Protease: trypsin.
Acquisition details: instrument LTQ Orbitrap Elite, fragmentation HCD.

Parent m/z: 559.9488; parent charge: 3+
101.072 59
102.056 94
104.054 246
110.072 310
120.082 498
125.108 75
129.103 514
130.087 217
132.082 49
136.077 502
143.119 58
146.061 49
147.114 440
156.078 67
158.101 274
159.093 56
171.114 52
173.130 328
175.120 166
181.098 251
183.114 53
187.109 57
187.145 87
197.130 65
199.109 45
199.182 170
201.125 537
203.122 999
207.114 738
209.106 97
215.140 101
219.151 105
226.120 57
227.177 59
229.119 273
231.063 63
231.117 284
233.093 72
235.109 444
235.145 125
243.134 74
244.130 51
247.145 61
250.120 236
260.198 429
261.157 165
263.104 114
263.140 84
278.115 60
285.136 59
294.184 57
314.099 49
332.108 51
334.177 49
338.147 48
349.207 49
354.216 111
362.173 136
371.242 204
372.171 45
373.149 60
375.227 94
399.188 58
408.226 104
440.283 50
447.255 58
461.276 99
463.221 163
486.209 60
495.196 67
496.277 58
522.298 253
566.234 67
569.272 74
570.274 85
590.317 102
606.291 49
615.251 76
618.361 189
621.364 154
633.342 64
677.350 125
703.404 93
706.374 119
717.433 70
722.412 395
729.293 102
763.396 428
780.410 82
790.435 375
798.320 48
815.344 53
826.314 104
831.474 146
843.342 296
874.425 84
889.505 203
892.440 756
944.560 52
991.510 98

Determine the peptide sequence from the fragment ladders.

With a charge of 3+, the precursor at m/z 559.9488 amounts to 1676.825 Da as a neutral molecule.

The y ions, taken from the C-terminus, build up from water plus a proton (19.018):
y1 147.114: +128.096 = K
y2 260.198: +113.084 = L/I
y3 375.227: +115.029 = D
y4 522.298: +147.071 = F
y5 621.364: +99.066 = V
y6 722.412: +101.048 = T
Gap from the last y ion to MH+: 955.42 = a gap, not read here

b series, read from the N-terminus, starting from a proton (1.007):
b2 278.115: +277.108 = tentatively N + Y, order unknown
b4 486.209: +208.094 = tentatively A + H, order unknown
b5 615.251: +129.042 = E
b6 729.293: +114.042 = N
b7 843.342: +114.049 = N

The complement of y 722.412 lies 113.09 from b 843.342: L/I

Putting the steps together: <gap 277.108><gap 208.094>ENNLTVFDLK. This is not a full sequence. I and L are not distinguished.

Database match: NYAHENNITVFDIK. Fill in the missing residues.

Gap 277.108 -> NY (277.106)
Gap 208.094 -> AH (208.096)
Total: 1676.816 Da calculated, 1676.825 Da from the precursor.

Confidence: firm
Matched peaks: 102.056 -> imm E, 110.072 -> imm H, 120.082 -> imm F, 129.103 -> y1-H2O, 130.087 -> y1-NH3, 136.077 -> imm Y, 147.114 -> y1, 250.120 -> a2, 260.198 -> y2, 278.115 -> b2, 338.147 -> internal AHE, 362.173 -> internal VFD, 372.171 -> internal YAH, 375.227 -> y3, 461.276 -> internal ITVF, 463.221 -> internal TVFD, 486.209 -> b4, 495.196 -> internal HENN, 522.298 -> y4, 615.251 -> b5, 621.364 -> y5, 722.412 -> y6, 729.293 -> b6, 815.344 -> a7, 826.314 -> b7-NH3, 843.342 -> b7